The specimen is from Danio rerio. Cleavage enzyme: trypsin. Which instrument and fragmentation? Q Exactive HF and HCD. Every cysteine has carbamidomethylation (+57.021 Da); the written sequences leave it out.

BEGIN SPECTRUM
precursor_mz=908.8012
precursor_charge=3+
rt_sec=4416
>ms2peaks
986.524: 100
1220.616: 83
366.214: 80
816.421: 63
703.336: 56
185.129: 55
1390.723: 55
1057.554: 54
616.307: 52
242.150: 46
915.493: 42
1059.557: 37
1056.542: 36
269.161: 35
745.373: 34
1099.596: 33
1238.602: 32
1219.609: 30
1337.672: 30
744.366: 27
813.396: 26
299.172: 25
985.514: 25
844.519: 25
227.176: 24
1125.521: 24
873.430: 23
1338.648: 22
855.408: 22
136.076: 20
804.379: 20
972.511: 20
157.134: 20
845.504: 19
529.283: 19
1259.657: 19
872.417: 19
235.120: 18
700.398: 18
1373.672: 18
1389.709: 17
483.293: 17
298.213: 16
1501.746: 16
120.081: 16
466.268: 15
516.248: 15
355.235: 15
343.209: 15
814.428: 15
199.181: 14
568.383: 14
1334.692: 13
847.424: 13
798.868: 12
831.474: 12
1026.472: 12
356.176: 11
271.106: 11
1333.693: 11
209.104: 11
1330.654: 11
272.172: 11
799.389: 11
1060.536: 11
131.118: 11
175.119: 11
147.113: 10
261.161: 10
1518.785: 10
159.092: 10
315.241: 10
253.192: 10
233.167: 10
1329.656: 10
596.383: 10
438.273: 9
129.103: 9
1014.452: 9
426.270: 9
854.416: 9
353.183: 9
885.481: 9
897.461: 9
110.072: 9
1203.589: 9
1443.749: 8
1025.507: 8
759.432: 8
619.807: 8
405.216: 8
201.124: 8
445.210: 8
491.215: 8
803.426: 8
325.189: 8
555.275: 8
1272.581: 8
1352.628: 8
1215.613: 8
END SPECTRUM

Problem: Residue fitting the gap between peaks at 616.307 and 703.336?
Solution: Gap: 87.029 | Match: serine (S) | Residue mass: 87.032

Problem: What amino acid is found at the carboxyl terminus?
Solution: Arginine (R)

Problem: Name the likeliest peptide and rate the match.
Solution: {"LATGWAHCEVLVSNSLAVLSGSEAPR": 0.99}

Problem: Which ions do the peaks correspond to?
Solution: 110.072 [imm. H], 157.134 [a2], 159.092 [imm. W], 175.119 [y1], 185.129 [b2], 272.172 [y2], 325.189 [b4-H2O], 343.209 [y3], 529.283 [b5], 616.307 [y6], 619.807 [b11²⁺], 703.336 [y7], 799.389 [y8-NH3], 804.379 [b15-H2O²⁺], 813.396 [b15²⁺], 816.421 [y8], 847.424 [y24³⁺], 915.493 [y9], 985.514 [y19-H2O²⁺], 986.524 [y10], 1125.521 [b10], 1238.602 [b11], 1337.672 [b12]